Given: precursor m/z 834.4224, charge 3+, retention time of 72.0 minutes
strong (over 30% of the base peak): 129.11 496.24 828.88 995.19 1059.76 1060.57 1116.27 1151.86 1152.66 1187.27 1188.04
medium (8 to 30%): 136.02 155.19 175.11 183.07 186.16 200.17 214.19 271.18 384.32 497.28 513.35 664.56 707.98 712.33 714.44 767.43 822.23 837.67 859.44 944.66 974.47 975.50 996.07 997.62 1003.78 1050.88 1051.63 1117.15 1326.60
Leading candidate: KAALETVDRLTESLDFTDYASR, probability 99%
Modifications: none | Calculated mass: 2500.2445 Da | Precursor error: +0.3 ppm | Intensity explained: 61% | Bonds covered: 14 of 21 | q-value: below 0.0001 | Protein: Serine/threonine-protein kinase mTOR (MTOR, P42345) | Residues: 1133-1154 | Precursor neutral mass: 2500.245 Da | Stretches of unproven order: V7-D8, R9-E12, T17-D18, Y19-S21
Peaks accounted for:
  175.11 y1
  496.24 y4
  712.33 y6
  859.44 y7
  974.47 y8
  837.67 y14^2
  944.66 y16^2
  995.19 y17^2
  1059.76 y18^2
  1116.27 y19^2
  1151.86 y20^2
  1187.27 y21^2
  200.17 b2
  271.18 b3
  384.32 b4
  513.35 b5
  664.56 b12^2
  707.98 b13^2
  822.23 b15^2
  1003.78 b18^2
  183.07 b2-NH3
  136.02 imm. Y
  497.28 y4 isotope
  975.50 y8 isotope

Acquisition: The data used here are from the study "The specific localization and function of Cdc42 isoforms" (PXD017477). Organism: Homo sapiens. Sample conditions: strain: HEK; material: cell lysate; extract: GFP-Trap immunoprecipitation, on-bead trypsin/LysC digest; time: 2 days after transfection. Peptides were produced with trypsin as the protease. For these measurements the instrument was Orbitrap Fusion and fragmentation was done by HCD. Fragment m/z values are accurate only to about 0.5.